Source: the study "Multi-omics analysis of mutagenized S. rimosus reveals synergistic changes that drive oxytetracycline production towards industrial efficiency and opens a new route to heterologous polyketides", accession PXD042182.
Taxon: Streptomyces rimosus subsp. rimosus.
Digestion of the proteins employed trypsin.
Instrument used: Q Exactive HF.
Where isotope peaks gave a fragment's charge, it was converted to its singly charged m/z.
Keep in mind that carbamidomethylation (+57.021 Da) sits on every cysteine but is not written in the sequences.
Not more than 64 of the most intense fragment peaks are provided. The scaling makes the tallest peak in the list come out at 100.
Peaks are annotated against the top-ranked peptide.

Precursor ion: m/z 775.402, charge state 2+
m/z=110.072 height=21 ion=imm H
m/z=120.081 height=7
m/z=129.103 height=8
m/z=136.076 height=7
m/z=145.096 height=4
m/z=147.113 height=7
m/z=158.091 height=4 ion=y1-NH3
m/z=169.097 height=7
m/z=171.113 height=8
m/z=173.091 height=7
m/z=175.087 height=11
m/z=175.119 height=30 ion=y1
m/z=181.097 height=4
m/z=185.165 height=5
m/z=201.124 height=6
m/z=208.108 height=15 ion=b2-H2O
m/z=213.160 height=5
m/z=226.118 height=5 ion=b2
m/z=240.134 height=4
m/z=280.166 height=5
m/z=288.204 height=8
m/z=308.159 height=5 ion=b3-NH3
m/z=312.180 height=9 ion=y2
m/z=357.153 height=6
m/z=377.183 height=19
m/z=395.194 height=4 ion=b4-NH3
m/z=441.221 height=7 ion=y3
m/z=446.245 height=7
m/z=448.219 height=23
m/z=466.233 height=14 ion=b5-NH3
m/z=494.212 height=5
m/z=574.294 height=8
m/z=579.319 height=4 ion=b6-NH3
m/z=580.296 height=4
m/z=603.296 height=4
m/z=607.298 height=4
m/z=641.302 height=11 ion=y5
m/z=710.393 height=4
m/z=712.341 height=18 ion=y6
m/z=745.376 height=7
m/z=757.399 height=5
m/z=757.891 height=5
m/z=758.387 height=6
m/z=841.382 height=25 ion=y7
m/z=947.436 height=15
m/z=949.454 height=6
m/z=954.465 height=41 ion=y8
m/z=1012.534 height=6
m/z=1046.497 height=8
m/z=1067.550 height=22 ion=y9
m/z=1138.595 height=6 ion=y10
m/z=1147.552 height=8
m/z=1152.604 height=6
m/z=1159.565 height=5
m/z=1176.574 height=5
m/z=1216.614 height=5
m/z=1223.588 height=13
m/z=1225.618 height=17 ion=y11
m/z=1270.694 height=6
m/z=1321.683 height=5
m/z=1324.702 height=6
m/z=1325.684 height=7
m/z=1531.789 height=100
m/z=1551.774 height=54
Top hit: QPVSAILEAAEEHR
Certainty: 0.99
Modified residues: none; Formula: C66H108N20O23; Intensity explained: 36%; Bond coverage: 11 of 13; Taxon: Streptomyces rimosus; Neutral mass: 1548.789 Da